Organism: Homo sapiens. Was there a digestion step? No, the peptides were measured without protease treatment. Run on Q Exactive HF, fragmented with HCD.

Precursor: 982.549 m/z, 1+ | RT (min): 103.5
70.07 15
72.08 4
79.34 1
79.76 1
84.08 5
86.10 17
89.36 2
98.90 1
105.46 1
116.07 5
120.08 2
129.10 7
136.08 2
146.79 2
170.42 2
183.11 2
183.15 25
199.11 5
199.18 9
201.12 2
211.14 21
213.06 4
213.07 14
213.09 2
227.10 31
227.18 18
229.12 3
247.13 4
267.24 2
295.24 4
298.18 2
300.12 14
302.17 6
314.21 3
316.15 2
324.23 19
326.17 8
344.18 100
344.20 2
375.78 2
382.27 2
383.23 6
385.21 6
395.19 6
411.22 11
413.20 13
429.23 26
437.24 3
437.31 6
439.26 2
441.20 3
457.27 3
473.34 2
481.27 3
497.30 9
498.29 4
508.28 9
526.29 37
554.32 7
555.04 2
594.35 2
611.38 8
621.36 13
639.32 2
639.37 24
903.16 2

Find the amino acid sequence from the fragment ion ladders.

The precursor sits at m/z 982.549 with charge 1+, so the neutral mass is 981.542 Da.

Reading from the C-terminal end, the y series starts at water plus a proton (19.018):
y2 247.13: +228.11 = tentatively D + L/I, or E + V, or M + P, order unknown
y3 344.18: +97.05 = P
y4 457.27: +113.09 = L/I
y5 554.32: +97.05 = P
The gap from the last y ion to the whole peptide (MH+) is 428.23, which corresponds to residues not identified by this step

b fragments, read from the N-terminus, starting with one proton (1.007):
b2 227.18: +226.17 = maybe L/I + L/I
b3 314.21: +87.03 = S
b4 429.23: +115.02 = D
b5 526.29: +97.06 = P
b6 639.37: +113.08 = L/I
From: last b ion; to: whole peptide (MH+ - H2O); difference: 325.17 = residues not identified by this step

What the steps support is [226.17]SDPLP[228.11]; they leave the rest open. I and L are not distinguished.

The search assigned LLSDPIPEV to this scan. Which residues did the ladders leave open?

- LL: calculated 226.168, observed 226.17
- EV: calculated 228.111, observed 228.11
Total: 981.538 Da calculated, 981.542 Da from the precursor.

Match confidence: 99%
Matched peaks: {"P immonium": 70.07, "V immonium": 72.08, "L/I immonium": 86.10, "int. LS-H2O": 183.11, "int. PI-CO": 183.15, "int. PE-CO": 199.11, "a2+": 199.18, "int. LS": 201.12, "int. PI": 211.14, "int. DP": 213.09, "int. PE": 227.10, "b2+": 227.18, "y2-H2O+": 229.12, "y2+": 247.13, "int. SDP": 300.12, "b3+": 314.21, "int. LSD": 316.15, "y3-H2O+": 326.17, "y3+": 344.18, "b4-H2O+": 411.22, "int. LSDP": 413.20, "b4+": 429.23, "int. PIPE": 437.24, "y4-H2O+": 439.26, "y4+": 457.27, "a5+": 498.29, "b5-H2O+": 508.28, "b5+": 526.29, "y5+": 554.32, "a6+": 611.38, "b6-H2O+": 621.36, "b6+": 639.37}